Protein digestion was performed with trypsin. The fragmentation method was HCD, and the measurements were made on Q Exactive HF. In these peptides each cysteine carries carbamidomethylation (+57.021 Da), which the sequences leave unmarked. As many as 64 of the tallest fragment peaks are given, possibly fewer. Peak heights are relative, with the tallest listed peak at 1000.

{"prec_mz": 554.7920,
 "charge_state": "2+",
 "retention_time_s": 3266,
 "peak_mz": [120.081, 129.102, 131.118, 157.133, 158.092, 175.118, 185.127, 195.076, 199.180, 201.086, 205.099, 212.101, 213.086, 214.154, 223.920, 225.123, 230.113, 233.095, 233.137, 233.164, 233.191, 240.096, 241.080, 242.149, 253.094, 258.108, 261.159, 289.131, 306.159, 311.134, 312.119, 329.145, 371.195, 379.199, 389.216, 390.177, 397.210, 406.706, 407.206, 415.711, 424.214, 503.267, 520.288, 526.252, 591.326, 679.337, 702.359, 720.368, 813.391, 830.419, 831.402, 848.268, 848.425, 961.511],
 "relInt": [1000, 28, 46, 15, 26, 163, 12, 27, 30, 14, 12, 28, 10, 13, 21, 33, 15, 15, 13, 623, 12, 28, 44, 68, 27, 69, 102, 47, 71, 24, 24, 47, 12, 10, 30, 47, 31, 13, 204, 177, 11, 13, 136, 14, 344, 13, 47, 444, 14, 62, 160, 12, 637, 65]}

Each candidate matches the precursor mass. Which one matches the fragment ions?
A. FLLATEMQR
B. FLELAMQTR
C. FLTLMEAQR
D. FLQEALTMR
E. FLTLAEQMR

D

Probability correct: 0.99
Matched peaks:
175.118,y1
306.159,y2
407.206,y3
520.288,y4
591.326,y5
720.368,y6
848.425,y7
961.511,y8
261.159,b2
389.216,b3
158.092,y1-NH3
289.131,y2-NH3
390.177,y3-NH3
503.267,y4-NH3
702.359,y6-H2O
830.419,y7-H2O
831.402,y7-NH3
415.711,y7-H2O 2+
233.164,a2
157.133,internal AL-CO
185.127,internal AL
201.086,internal EA
205.099,internal TM-CO
214.154,internal LQ-CO
230.113,internal QE-CO
233.095,internal TM
240.096,internal QE-H2O
242.149,internal LQ
258.108,internal QE
311.134,internal QEA-H2O
329.145,internal QEA
120.081,imm(F)